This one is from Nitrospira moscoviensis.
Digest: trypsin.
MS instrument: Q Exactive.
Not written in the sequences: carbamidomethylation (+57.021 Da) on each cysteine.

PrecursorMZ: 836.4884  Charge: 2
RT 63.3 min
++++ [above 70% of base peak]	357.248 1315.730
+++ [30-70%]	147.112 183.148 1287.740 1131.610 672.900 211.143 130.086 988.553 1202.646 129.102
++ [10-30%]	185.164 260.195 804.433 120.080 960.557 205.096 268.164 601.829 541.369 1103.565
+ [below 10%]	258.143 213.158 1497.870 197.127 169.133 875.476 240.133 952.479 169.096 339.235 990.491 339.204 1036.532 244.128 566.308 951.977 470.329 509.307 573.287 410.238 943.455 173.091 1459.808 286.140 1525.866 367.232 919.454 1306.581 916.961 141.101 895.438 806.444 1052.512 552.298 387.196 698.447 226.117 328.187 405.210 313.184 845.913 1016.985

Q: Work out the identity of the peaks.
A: 147.112 y1 +K, 260.195 y2 +I, 357.248 y3 +P, 470.329 y4 +L, 541.369 y5 +A, 672.900 y13++, 1459.808 y14 +D, 213.158 b2 +VL, 328.187 b3 +D, 806.444 b8, 1131.610 b11 +PLD, 566.308 b11++, 1202.646 b12 +A, 601.829 b12++, 1315.730 b13 +L, 1525.866 b15 +PI, 129.102 y1-H2O, 130.086 y1-NH3, 339.235 y3-H2O, 185.164 a2, 1287.740 a13, 1497.870 a15, 141.101 int(PA-CO), 169.096 int(PA), 183.148 int(PL-CO), 211.143 int(PL), 226.117 int(GPA), 286.140 int(LDG)

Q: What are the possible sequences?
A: VLDGPAPRPLDALPIK
Confidence: 99%
Also possible: none